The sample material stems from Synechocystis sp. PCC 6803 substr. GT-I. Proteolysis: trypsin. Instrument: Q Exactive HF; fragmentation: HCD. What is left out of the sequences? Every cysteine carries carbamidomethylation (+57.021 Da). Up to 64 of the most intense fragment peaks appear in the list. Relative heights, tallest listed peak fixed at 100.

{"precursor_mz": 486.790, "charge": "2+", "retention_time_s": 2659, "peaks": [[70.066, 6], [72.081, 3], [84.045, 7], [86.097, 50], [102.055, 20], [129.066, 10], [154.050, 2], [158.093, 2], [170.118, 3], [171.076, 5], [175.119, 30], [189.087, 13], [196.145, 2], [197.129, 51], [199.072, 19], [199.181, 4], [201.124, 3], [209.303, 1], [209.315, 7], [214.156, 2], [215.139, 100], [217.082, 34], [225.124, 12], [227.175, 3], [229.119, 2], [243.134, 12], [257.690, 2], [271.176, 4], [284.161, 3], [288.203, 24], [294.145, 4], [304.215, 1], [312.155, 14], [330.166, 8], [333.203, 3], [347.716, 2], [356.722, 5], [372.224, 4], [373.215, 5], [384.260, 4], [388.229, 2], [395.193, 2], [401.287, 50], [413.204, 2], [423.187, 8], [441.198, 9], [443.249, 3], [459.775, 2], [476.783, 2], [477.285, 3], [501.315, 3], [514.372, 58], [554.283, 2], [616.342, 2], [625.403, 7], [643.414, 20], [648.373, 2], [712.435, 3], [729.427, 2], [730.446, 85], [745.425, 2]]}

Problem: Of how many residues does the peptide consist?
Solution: 8 residues in total.

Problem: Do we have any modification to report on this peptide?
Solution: None to report.

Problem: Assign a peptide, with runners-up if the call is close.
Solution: EISEILLR
Confidence: 99%

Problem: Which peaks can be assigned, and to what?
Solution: a2 = 215.139, y6 = 730.446, y4 = 514.372, imm. L/I = 86.097, y3 = 401.287, internal SE = 217.082, y1 = 175.119, y2 = 288.203, y5 = 643.414, a1 = 102.055, internal SE-H2O = 199.072, b3-H2O = 312.155, internal SE-CO = 189.087, b2-H2O = 225.124, b2 = 243.134, b4-H2O = 441.198, b3 = 330.166, y5-H2O = 625.403, imm. E-H2O = 84.045, y6-H2O++ = 356.722, internal IL-CO = 199.181, y2-NH3 = 271.176, y3-NH3 = 384.260, y6-H2O = 712.435, internal ISEI = 443.249, internal IL = 227.175, internal IS = 201.124, y1-NH3 = 158.093, b5-H2O = 554.283, y4++ = 257.690

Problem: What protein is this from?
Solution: ATP-dependent Clp protease regulatory subunit (clpC, Q55662), residues 724 to 731.

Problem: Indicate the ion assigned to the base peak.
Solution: m/z 215.139, ion a2, the first 2 residues (EI), charge 1+, minus CO.